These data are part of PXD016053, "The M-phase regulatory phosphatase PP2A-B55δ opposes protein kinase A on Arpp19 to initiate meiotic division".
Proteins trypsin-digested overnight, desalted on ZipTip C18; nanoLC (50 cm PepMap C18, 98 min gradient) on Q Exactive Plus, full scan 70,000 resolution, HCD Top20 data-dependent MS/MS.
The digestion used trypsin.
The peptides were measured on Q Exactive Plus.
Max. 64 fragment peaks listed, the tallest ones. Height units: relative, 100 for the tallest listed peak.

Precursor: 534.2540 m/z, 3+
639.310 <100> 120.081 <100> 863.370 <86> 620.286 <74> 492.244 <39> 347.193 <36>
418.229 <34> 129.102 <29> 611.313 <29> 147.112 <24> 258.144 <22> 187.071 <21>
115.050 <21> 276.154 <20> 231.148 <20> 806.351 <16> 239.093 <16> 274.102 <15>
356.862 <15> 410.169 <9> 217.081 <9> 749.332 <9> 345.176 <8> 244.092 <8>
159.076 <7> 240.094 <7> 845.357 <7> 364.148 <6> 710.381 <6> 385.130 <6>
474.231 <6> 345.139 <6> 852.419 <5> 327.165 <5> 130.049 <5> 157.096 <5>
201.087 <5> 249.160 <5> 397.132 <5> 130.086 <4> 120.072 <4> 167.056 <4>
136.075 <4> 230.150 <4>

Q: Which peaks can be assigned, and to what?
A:
147.112,y1+
276.154,y2+
347.193,y3+
418.229,y4+
620.286,y6+
749.332,y7+
806.351,y8+
863.370,y9+
230.150,b2+
345.176,b3+
492.244,b4+
639.310,b5+
852.419,b8+
129.102,y1-H2O+
130.086,y1-NH3+
258.144,y2-H2O+
845.357,y9-H2O+
327.165,b3-H2O+
474.231,b4-H2O+
611.313,a5+
115.050,internal-GG
157.096,internal-VG
159.076,internal-GE-CO
187.071,internal-GE
201.087,internal-AE
217.081,internal-TD
244.092,internal-GGE
274.102,internal-GES
345.139,internal-SDAA
364.148,internal-TDF
410.169,internal-DFF
120.081,F immonium

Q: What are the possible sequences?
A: KTDFFVGGESDAAEK
Confidence: 99%